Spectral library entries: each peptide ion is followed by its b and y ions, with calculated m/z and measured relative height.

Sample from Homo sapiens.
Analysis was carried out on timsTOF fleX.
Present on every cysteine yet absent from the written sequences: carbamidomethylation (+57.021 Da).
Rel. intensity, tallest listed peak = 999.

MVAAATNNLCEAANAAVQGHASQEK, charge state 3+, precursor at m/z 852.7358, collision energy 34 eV
[302.153,999] [b3+]
[373.190,412] [b4+]
[444.228,556] [b5+]
[491.246,258] [y4+]
[492.249,319] [y9++]
[527.767,649] [y10++]
[545.275,577] [b6+]
[563.286,711] [y11++]
[620.307,690] [y12++]
[655.826,536] [y13++]
[659.318,93] [b7+]
[756.363,793] [y7+]
[773.361,299] [b8+]
[835.881,505] [y16++]
[884.422,124] [y8+]
[892.423,659] [y17++]
[949.445,865] [y18++]
[983.490,258] [y9+]
[1006.466,700] [y19++]
[1054.528,525] [y10+]
[1056.990,566] [y20++]
[1092.509,669] [y21++]
[1125.565,237] [y11+]
[1128.027,505] [y22++]
[1163.546,679] [y23++]
[1213.080,103] [y24++]

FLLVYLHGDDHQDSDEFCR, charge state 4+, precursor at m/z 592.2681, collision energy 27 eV
[261.160,490] [b2+]
[482.218,515] [y3+]
[528.706,641] [y8++]
[611.261,57] [y4+]
[654.749,999] [y10++]
[712.263,490] [y11++]
[726.288,232] [y5+]
[740.773,320] [y12++]
[777.373,264] [b13++]
[809.303,396] [y13++]
[813.320,421] [y6+]
[865.845,722] [y14++]
[928.346,377] [y7+]
[947.376,402] [y15++]
[996.911,283] [y16++]
[1056.405,226] [y8+]

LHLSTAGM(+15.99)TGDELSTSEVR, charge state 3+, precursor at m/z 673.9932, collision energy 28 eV
[403.230,698] [y3+]
[414.208,686] [b8++]
[550.756,686] [b11++]
[591.310,770] [y5+]
[615.277,662] [b12++]
[623.351,674] [b6+]
[671.819,770] [b13++]
[678.342,566] [y6+]
[715.335,999] [b14++]
[791.426,541] [y7+]
[827.408,686] [b8+]
[920.468,108] [y8+]
[928.456,421] [b9+]
[1100.504,325] [b11+]
[1193.564,277] [y11+]
[1229.547,373] [b12+]

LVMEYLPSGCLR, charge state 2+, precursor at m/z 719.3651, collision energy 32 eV
[473.243,284] [b4+]
[636.306,310] [b5+]
[689.340,103] [y6+]
[802.424,999] [y7+]
[965.487,439] [y8+]
[1094.530,517] [y9+]
[1225.570,396] [y10+]

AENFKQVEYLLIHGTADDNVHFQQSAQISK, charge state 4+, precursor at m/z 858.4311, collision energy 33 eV
[587.304,662] [y10++]
[633.357,391] [y6+]
[693.860,999] [y12++]
[761.415,228] [y7+]
[793.422,760] [b13++]
[923.440,934] [y17++]
[991.969,348] [y18++]
[1036.542,673] [y9+]
[1129.558,673] [b20++]
[1272.670,130] [y11+]
[1335.694,640] [b11+]

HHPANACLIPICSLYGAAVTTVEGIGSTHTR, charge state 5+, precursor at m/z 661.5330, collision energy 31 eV
[451.208,999] [b8++]
[628.295,505] [b6+]
[658.327,842] [y6+]
[714.876,943] [y14++]
[771.411,618] [y7+]
[788.326,270] [b7+]
[828.432,797] [y8+]
[901.410,494] [b8+]
[916.979,584] [y18++]
[957.475,146] [y9+]
[1014.494,561] [b9+]
[1040.510,988] [y20++]

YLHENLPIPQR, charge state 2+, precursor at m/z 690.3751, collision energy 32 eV
[400.230,253] [y3+]
[414.214,301] [b3+]
[543.256,356] [b4+]
[610.367,999] [y5+]
[657.299,370] [b5+]
[723.451,267] [y6+]
[770.383,75] [b6+]
[837.494,150] [y7+]
[966.537,150] [y8+]
[980.520,287] [b8+]
[1103.596,75] [y9+]

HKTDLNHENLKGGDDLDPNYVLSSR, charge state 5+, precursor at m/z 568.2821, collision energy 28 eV
[462.267,158] [y4+]
[482.236,634] [b4+]
[561.336,682] [y5+]
[582.306,999] [y10++]
[601.799,901] [b10++]
[694.357,853] [b12++]
[724.399,828] [y6+]
[838.442,524] [y7+]
[846.422,414] [b7+]
[894.437,755] [b16++]
[931.966,755] [y17++]
[951.951,938] [b17++]
[1057.499,573] [b19++]